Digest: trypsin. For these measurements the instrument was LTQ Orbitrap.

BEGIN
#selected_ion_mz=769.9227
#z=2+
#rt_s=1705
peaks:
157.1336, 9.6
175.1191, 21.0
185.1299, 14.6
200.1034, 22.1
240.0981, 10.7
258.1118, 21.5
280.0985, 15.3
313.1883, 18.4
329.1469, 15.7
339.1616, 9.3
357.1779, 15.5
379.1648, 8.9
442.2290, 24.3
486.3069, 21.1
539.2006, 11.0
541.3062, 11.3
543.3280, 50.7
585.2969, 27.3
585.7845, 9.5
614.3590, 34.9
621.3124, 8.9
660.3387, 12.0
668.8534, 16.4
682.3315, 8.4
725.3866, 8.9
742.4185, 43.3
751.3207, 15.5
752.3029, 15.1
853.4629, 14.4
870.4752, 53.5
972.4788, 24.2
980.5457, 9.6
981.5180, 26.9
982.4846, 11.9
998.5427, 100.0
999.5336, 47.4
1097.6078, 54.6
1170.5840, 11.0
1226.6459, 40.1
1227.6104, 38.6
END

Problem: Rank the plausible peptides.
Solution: LAQEVQQQAGPTLR
Match probability: 99%
Could also be: n/a

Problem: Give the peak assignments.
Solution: 175.1191 -> y(1); 486.3069 -> y(4); 543.3280 -> y(5); 614.3590 -> y(6); 742.4185 -> y(7); 870.4752 -> y(8); 998.5427 -> y(9); 1097.6078 -> y(10); 1226.6459 -> y(11); 185.1299 -> b(2); 313.1883 -> b(3); 442.2290 -> b(4); 541.3062 -> b(5); 725.3866 -> y(7)-NH3; 853.4629 -> y(8)-NH3; 980.5457 -> y(9)-H2O; 981.5180 -> y(9)-NH3; 668.8534 -> y(12)-H2O++; 157.1336 -> a(2); 200.1034 -> AQ internal; 329.1469 -> AQE internal; 357.1779 -> QEV internal

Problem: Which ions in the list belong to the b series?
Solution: b2, b3, b4 and b5.

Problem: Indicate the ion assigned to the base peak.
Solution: m/z 998.5427 represents y(9), namely the last 9 residues (QQQAGPTLR), charge 1+.

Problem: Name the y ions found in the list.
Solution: y1, y4, y5, y6, y7, y8, y9, y10 and y11.